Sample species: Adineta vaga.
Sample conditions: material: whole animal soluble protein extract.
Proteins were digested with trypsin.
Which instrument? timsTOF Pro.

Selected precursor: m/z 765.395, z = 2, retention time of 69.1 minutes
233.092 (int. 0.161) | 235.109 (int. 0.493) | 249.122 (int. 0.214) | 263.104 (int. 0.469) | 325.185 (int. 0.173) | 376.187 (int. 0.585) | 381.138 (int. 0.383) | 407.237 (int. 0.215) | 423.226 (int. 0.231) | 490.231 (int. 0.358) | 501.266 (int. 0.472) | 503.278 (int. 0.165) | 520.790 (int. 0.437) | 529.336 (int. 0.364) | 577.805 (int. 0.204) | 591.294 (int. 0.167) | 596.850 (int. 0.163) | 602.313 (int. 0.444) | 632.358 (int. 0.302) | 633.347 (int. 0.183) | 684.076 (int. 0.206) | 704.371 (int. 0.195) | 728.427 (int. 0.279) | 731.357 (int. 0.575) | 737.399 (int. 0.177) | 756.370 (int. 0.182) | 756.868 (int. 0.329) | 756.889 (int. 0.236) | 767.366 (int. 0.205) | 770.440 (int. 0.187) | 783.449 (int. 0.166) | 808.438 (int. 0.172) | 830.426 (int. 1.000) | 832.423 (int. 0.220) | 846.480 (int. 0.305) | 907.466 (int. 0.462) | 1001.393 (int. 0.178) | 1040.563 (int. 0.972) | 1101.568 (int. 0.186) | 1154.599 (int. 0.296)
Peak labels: 830.426 y8, 1040.563 y10, 376.187 b3, 731.357 y7, 235.109 a2, 501.266 y5, 263.104 b2, 602.313 y6, 520.790 y10^2, 490.231 b4, 1154.599 y11, 756.889 prec-17^2, 577.805 y11^2, 325.185 internal LNP
Possible identities:
1) DFLNPIVETPADAK, 99%
Calculated monoisotopic mass: 1528.7773 Da; Bonds covered: 7 of 13